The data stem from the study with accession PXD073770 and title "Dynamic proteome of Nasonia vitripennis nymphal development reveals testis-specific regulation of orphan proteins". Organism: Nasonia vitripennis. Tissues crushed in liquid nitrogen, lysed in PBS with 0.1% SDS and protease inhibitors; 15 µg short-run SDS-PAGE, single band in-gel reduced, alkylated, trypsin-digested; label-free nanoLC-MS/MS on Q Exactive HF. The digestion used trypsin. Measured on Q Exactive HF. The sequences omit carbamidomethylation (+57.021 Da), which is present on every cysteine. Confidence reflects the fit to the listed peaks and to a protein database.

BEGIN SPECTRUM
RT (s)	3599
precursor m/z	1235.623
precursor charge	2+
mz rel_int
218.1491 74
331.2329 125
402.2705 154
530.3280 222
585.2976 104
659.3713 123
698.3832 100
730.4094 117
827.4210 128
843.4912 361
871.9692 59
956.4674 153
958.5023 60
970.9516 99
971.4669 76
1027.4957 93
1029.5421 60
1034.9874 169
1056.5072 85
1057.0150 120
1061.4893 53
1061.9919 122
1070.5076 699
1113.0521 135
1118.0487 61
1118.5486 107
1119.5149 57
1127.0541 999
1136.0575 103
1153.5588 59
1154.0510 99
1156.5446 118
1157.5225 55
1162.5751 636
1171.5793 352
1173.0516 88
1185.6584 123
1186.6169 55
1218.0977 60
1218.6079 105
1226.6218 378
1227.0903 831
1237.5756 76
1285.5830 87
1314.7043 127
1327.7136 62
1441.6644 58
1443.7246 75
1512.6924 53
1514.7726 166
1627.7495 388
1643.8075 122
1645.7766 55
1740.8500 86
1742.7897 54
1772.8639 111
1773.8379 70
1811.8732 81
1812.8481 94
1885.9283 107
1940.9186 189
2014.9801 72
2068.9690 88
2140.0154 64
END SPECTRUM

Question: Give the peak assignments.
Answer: 218.1491 y2+ | 331.2329 y3+ | 402.2705 y4+ | 530.3280 y5+ | 585.2976 b5+ | 659.3713 y6+ | 698.3832 b6+ | 730.4094 y7+ | 827.4210 b7+ | 843.4912 y8+ | 956.4674 b8+ | 958.5023 y9+ | 970.9516 b17++ | 1027.4957 b9+ | 1029.5421 y10+ | 1034.9874 b18++ | 1061.4893 b19-H2O++ | 1061.9919 b19-NH3++ | 1070.5076 b19++ | 1118.0487 b20-H2O++ | 1118.5486 b20-NH3++ | 1127.0541 b20++ | 1136.0575 y20++ | 1153.5588 b21-H2O++ | 1154.0510 b21-NH3++ | 1156.5446 b10+ | 1162.5751 b21++ | 1171.5793 y21++ | 1185.6584 y11+ | 1226.6218 prec-H2O++ | 1227.0903 prec-NH3++ | 1285.5830 b11+ | 1314.7043 y12+ | 1441.6644 b12+ | 1443.7246 y13+ | 1514.7726 y14+ | 1627.7495 b14+ | 1643.8075 y15+ | 1740.8500 b15+ | 1772.8639 y16+ | 1811.8732 b16+ | 1885.9283 y17+ | 1940.9186 b17+ | 2014.9801 y18+ | 2068.9690 b18+ | 2140.0154 b19+

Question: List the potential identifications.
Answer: KAQQELEEAEERADLAEQAIAK
Assignment confidence: firm
Not ruled out: nothing close

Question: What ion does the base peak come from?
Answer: The ion b20++ gives the peak at m/z 1127.0541; it corresponds to the first 20 residues (KAQQELEEAEERADLAEQAI), charge 2+.